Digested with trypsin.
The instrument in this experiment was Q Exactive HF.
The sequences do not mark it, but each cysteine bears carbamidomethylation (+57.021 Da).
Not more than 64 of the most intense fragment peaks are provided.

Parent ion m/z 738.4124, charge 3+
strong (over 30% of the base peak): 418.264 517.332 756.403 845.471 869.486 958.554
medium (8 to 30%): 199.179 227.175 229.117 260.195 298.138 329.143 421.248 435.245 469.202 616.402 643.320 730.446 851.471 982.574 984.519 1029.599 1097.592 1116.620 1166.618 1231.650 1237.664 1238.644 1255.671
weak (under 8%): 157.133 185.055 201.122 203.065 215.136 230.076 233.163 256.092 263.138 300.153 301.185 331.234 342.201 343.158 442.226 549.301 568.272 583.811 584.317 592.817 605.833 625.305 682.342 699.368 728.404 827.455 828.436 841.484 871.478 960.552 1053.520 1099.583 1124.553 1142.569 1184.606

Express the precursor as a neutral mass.
The m/z less the proton mass (1.00728), all multiplied by 3, is 2212.215 Da.

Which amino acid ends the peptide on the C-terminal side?
Residue: lysine (K).

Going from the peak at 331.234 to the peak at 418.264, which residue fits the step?
Subtraction gives 87.030, which matches the residue mass of serine (S) (87.032).

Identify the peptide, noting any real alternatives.
- IFSHGTLLLDSAIDNVVSALK [very strong, 99%]

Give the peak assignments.
internal-DS-H2O 185.055
internal-LL-CO 199.179
y4-NH3^2 201.122
internal-DS 203.065
internal-TL 215.136
internal-LL 227.175
internal-LD 229.117
internal-DN 230.076
a2 233.163
y2 260.195
internal-AID 300.153
internal-DNV 329.143
y3 331.234
internal-LLD 342.201
internal-IDN 343.158
y4 418.264
b8^2 435.245
internal-IDNV 442.226
y5 517.332
b10^2 549.301
b11-H2O^2 583.811
b11-H2O^2 isotope 584.317
b11^2 592.817
y6 616.402
b6-H2O 625.305
b6 643.320
a7 728.404
y7 730.446
b7 756.403
y8-H2O 827.455
y8-NH3 828.436
y8 845.471
b8-H2O 851.471
b8 869.486
y9 958.554
b9 982.574
y10 1029.599
b10 1097.592
y11-NH3 1099.583
y11 1116.620
b11-H2O 1166.618
y12 1231.650
b12-H2O 1237.664
b12 1255.671

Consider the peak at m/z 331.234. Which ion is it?
The peak at m/z 331.234 is the ion y3, which here means the last 3 residues (ALK), charge 1+.